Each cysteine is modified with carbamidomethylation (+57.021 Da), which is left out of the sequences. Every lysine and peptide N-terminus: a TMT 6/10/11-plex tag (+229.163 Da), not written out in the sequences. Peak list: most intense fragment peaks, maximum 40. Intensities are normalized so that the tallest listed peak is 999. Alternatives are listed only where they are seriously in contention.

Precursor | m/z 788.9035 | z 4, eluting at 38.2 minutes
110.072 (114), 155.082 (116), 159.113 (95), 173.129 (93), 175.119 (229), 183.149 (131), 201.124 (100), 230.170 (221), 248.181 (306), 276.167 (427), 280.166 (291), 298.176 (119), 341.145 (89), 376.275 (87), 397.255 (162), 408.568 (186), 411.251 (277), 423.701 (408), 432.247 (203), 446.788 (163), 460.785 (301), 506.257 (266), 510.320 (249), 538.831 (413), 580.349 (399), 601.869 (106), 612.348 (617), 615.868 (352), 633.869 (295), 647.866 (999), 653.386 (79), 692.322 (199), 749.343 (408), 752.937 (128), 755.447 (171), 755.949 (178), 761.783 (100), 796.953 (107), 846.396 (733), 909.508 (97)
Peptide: RLGQHVVGM[Oxidation]APLSVGSLDDEPGGETETR
Est. probability: 0.90
Theoretical neutral mass: 3151.5771 Da
Error: +2.5 ppm
Share of listed intensity explained: 73%
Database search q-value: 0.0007
From protein: Elongation factor Ts, mitochondrial (Tsfm, Q9CZR8)
Neutral mass: 3151.585 Da
Residues whose order the peaks leave open: R1-H5, P11-L12, S13-E20, G23-E24, T25-E26
Explained peaks: 110.072 (imm H), 155.082 (int(PG)), 173.129 (int(LS-CO)), 175.119 (y1), 201.124 (int(LS)), 230.170 (cleaved tag), 276.167 (y2), 280.166 (int(PLS-H2O)), 298.176 (int(PLS)), 341.145 (int(EPGG)), 408.568 (b9+++), 411.251 (b5++), 423.701 (y8++), 432.247 (b10+++), 460.785 (b6++), 506.257 (y4), 510.320 (b7++), 538.831 (b8++), 612.348 (b9++), 647.866 (b10++), 692.322 (y6), 749.343 (y7), 752.937 (b12++), 846.396 (y8), 909.508 (b16-NH3++)

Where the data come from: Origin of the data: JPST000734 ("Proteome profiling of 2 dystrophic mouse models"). The sample was sourced from Mus musculus. Experimental condition: strain: C57BL/6 background; material: tibialis anterior muscle; health: mixed: healthy and Duchenne muscular dystrophy models; time: 16 weeks of age; multiplexed genotypes: wild type, mdx, mdx52 (3 mice each); fraction: IEF fraction 63. Peptides were generated by digestion with trypsin. Instrument: Q Exactive (fragmentation by HCD).